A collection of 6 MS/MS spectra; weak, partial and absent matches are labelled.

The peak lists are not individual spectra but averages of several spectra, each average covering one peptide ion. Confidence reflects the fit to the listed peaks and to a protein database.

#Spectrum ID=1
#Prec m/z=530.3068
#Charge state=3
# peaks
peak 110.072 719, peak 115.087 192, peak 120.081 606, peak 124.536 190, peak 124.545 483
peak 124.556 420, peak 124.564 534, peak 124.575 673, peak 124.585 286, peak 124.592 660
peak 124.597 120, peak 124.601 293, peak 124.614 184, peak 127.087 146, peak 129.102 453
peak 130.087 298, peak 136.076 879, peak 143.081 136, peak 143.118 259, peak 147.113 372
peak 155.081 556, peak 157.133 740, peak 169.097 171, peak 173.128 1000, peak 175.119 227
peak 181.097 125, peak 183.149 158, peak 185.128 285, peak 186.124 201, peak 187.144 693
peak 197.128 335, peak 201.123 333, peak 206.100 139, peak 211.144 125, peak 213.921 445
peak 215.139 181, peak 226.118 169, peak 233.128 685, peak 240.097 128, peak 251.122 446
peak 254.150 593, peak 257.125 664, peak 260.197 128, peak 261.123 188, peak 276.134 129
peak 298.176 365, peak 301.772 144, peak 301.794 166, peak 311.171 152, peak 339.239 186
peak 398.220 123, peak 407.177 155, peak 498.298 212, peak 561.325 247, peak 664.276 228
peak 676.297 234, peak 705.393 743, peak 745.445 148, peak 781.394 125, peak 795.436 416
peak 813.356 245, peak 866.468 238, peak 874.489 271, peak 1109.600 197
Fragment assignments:
imm(H): 110.072
y1-H2O: 129.102
y1-NH3: 130.087
y1: 147.113
a2: 183.149
b2: 211.144
y7(2+): 398.220
y5: 561.325
y7: 795.436
y8: 866.468
y11: 1109.600
Interpretation: IPGVIGSVAPHALTEK, 90%
Formula: C72H121N19O21
Protein match: Putative aminopeptidase FrvX (frvX, P32153)

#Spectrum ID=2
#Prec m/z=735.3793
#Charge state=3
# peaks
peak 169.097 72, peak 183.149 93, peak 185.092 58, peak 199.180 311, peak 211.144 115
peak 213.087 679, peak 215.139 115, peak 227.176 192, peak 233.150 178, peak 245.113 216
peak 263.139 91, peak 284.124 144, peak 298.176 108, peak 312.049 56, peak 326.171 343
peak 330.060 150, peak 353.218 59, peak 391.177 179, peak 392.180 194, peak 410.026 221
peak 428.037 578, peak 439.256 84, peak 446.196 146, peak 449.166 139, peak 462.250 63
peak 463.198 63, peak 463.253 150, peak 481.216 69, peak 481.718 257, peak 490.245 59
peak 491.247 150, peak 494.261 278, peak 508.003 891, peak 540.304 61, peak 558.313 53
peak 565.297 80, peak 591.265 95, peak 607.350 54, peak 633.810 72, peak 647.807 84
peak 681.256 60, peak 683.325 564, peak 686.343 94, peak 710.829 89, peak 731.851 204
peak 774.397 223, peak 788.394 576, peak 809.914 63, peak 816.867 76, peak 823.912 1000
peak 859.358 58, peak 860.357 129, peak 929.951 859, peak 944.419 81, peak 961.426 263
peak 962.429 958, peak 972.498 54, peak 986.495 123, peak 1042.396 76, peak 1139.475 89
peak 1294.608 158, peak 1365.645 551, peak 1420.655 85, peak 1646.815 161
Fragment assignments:
a2: 199.180
y2-H2O: 215.139
b2: 227.176
y2: 233.150
int(APD): 284.124
int(PDL): 326.171
int(APLA): 353.218
int(LYD): 392.180
int(PDLL): 439.256
int(PLAPD): 494.261
y5-H2O: 540.304
y5: 558.313
b10(2+): 591.265
int(PLAPDL): 607.350
b11(2+): 647.807
b12(2+): 683.325
b13(2+): 731.851
b14(2+): 788.394
b15(2+): 823.912
b17(2+): 929.951
b18(2+): 986.495
b11: 1294.608
b12: 1365.645
b15: 1646.815
Interpretation: ILYDDAEHHSIAPLAPDLLT, 90%
Formula: C100H154N24O32
Protein match: Glutamate-pyruvate aminotransferase AlaA (alaA, P0A959)

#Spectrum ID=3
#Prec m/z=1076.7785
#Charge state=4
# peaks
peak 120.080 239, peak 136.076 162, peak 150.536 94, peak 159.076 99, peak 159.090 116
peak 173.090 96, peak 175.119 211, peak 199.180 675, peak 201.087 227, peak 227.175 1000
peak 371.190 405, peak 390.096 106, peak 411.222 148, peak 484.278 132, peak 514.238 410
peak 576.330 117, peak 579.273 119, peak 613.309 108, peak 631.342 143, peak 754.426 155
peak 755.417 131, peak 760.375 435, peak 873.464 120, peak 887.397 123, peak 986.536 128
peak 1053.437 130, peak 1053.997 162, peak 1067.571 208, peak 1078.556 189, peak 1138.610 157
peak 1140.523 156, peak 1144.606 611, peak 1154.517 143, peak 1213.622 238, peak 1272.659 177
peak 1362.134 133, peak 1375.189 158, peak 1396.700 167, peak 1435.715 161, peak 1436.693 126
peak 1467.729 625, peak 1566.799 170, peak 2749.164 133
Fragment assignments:
imm(F): 120.080
imm(Y): 136.076
int(GT): 159.076
y1: 175.119
a2: 199.180
b2: 227.175
y4: 514.238
y5: 613.309
y6: 760.375
y7: 873.464
y8: 986.536
y10: 1144.606
y11: 1272.659
y12: 1435.715
Interpretation: ILIMDEPTNHLDM(+15.99)ESIESLNMALELYQGTLIFVSHDR, 35%; else ILIM(+15.99)DEPTNHLDMESIESLNMALELYQGTLIFVSHDR, 30%; else ILIMDEPTNHLDMESIESLNM(+15.99)ALELYQGTLIFVSHDR, 20%
Protein match: Probable ATP-binding protein YbiT (ybiT, P0A9U3)

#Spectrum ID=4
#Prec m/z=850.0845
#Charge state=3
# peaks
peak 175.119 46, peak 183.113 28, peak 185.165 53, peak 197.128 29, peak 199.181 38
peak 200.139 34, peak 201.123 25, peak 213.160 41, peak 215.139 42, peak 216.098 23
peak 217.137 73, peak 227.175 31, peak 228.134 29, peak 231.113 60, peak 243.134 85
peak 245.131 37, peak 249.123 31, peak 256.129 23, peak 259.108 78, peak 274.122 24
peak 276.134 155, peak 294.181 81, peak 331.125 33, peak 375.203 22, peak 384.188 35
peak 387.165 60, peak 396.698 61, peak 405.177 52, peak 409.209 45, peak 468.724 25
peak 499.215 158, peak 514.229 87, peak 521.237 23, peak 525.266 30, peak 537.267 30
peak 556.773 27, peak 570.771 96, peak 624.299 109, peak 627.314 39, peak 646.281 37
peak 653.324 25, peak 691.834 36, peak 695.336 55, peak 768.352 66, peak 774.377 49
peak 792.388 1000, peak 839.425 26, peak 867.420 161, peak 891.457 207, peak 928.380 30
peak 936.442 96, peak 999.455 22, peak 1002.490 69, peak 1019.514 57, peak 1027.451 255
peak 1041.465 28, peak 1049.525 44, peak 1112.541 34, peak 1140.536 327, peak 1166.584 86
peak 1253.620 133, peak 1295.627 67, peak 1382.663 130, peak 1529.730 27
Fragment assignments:
int(VT-H2O): 183.113
a2: 185.165
int(VP): 197.128
int(LI-CO): 199.181
int(QV-CO): 200.139
int(VT): 201.123
b2: 213.160
int(IE-CO): 215.139
int(SQ): 216.098
int(LI): 227.175
int(QV): 228.134
int(IE): 243.134
int(PAS): 256.129
int(C(+57.02)L): 274.122
int(FQ): 276.134
y2: 294.181
int(SQD): 331.125
int(FQV): 375.203
int(PASQ): 384.188
int(EFQ-H2O): 387.165
y7(2+): 396.698
int(EFQ): 405.177
y3: 409.209
int(PASQD): 499.215
b9(2+): 514.229
y4: 537.267
b10(2+): 570.771
y5: 624.299
b11(2+): 627.314
int(PASQDF): 646.281
b6: 653.324
b12(2+): 691.834
y6: 695.336
b7: 768.352
y7-H2O: 774.377
y7: 792.388
a8: 839.425
b8: 867.420
y8: 891.457
a9: 999.455
y9-NH3: 1002.490
y9: 1019.514
b9: 1027.451
a10: 1112.541
b10: 1140.536
y10: 1166.584
b11: 1253.620
y11: 1295.627
b12: 1382.663
b13: 1529.730
Interpretation: IVTSHDDVC(+57.02)LIEFQVPASQDFK, 99%
Formula: C113H174N28O37S
Protein match: Bifunctional aspartokinase/homoserine dehydrogenase 2 (metL, P00562)

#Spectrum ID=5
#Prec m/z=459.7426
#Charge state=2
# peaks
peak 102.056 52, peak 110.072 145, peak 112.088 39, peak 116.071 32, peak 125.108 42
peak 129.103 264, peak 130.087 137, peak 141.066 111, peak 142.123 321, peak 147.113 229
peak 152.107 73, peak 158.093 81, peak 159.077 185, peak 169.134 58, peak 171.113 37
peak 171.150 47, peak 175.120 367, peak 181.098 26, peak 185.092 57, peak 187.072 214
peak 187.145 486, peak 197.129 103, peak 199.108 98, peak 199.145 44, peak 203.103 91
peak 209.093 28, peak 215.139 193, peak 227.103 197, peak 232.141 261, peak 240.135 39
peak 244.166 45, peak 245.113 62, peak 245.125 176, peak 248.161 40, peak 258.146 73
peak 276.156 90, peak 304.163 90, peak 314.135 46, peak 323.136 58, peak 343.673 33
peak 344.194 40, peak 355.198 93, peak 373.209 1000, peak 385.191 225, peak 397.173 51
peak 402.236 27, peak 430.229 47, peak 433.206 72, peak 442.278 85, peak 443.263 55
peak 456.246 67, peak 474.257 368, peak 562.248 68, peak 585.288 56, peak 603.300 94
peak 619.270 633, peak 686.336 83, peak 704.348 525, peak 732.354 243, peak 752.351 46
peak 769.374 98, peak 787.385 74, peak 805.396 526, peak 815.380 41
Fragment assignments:
imm(E): 102.056
y1-H2O: 129.103
y1-NH3: 130.087
y1: 147.113
int(TP-CO): 171.113
int(TP-H2O): 181.098
int(TT-H2O): 185.092
a2: 187.145
b2-H2O: 197.129
int(TP): 199.108
int(TT): 203.103
int(PE-H2O): 209.093
b2: 215.139
int(PE): 227.103
y2-H2O: 258.146
y2: 276.156
y6-H2O(2+): 343.673
y3-H2O: 355.198
y3: 373.209
y4-H2O: 456.246
y4: 474.257
y5-H2O: 585.288
y5: 603.300
y6-H2O: 686.336
y6: 704.348
y7-H2O: 787.385
y7: 805.396
Interpretation: ITTETPEK, 99%
Formula: C39H67N9O16
Protein match: Lipid kinase YegS (yegS, P76407)

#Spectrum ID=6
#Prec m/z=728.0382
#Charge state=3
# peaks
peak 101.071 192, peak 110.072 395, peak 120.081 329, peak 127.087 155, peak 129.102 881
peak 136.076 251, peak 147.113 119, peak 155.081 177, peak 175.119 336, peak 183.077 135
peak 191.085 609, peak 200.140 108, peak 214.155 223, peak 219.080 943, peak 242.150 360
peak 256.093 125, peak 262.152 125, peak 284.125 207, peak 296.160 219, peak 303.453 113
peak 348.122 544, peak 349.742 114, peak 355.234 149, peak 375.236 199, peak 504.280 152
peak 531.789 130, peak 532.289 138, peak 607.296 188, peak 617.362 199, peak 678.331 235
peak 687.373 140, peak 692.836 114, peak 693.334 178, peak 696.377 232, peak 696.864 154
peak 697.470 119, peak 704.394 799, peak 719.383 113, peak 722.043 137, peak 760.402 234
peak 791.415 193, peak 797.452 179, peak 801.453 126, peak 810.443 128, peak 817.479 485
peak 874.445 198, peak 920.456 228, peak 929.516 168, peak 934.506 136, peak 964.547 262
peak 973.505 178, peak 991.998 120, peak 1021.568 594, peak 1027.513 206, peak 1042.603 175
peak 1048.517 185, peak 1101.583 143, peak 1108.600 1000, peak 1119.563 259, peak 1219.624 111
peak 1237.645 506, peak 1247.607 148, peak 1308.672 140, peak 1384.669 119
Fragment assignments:
imm(Q): 101.071
imm(H): 110.072
imm(F): 120.081
b3-H2O(2+): 127.087
y1: 175.119
b2: 200.140
b10(2+): 532.289
y5: 607.296
y6: 678.331
y12(2+): 692.836
y12(2+) iso1: 693.334
precursor-H2O(3+): 722.043
y7: 791.415
y8: 920.456
y18(2+): 991.998
y19(2+): 1027.513
y9: 1048.517
y10: 1119.563
y11: 1247.607
y12: 1384.669
Interpretation: KAAIDN(+0.98)AIHQAQELANGFNR, 98%
Formula: C93H148N30O31

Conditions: Material from Escherichia coli was analysed. Fragmentation by HCD.